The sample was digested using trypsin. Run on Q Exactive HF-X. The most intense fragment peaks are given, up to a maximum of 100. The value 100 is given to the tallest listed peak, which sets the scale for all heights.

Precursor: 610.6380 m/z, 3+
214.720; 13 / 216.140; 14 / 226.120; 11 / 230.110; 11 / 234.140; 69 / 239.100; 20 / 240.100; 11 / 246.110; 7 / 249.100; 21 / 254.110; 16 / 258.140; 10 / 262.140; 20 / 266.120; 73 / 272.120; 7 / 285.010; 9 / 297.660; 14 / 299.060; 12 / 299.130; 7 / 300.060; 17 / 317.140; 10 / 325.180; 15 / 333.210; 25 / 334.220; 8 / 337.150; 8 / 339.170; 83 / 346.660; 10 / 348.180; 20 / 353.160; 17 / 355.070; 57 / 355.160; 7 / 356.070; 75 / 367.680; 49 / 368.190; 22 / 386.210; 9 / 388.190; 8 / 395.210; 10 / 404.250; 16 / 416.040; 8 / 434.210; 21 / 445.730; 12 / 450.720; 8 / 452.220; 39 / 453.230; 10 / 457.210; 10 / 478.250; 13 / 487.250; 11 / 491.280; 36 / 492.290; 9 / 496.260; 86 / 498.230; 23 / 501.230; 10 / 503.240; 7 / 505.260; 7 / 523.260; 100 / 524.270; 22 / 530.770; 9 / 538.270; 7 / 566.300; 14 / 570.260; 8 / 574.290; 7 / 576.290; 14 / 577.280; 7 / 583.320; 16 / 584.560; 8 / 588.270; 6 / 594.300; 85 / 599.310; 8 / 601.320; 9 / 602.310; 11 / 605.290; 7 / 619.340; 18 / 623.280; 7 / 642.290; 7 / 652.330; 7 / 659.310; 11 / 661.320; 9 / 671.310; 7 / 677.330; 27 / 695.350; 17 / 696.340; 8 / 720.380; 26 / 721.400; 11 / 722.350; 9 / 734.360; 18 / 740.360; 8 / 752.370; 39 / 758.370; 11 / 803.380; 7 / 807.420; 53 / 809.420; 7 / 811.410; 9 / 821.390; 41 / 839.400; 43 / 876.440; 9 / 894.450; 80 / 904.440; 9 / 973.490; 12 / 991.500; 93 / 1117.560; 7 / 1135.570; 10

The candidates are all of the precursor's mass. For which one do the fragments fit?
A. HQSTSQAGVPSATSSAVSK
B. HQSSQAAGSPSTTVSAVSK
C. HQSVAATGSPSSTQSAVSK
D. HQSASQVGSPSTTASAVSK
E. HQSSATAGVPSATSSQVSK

Option: C; peptide: HQSVAATGSPSSTQSAVSK.

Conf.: 99%
Labelled peaks:
mz,ion
333.210,y3
404.250,y4
491.280,y5
619.340,y6
720.380,y7
807.420,y8
894.450,y9
991.500,y10
496.260,y10(2+)
1135.570,y12
266.120,b2
353.160,b3
452.220,b4
523.260,b5
262.140,b5(2+)
594.300,b6
695.350,b7
348.180,b7(2+)
752.370,b8
839.400,b9
601.320,y6-H2O
602.310,y6-NH3
395.210,y8-H2O(2+)
876.440,y9-H2O
973.490,y10-H2O
487.250,y10-H2O(2+)
530.770,y11-H2O(2+)
1117.560,y12-H2O
249.100,b2-NH3
434.210,b4-H2O
505.260,b5-H2O
576.290,b6-H2O
577.280,b6-NH3
677.330,b7-H2O
339.170,b7-H2O(2+)
734.360,b8-H2O
367.680,b8-H2O(2+)
821.390,b9-H2O
503.240,b11-H2O(2+)
661.320,b14-H2O(2+)
566.300,a6
811.410,a9
246.110,int. TGS
501.230,int. PSSTQ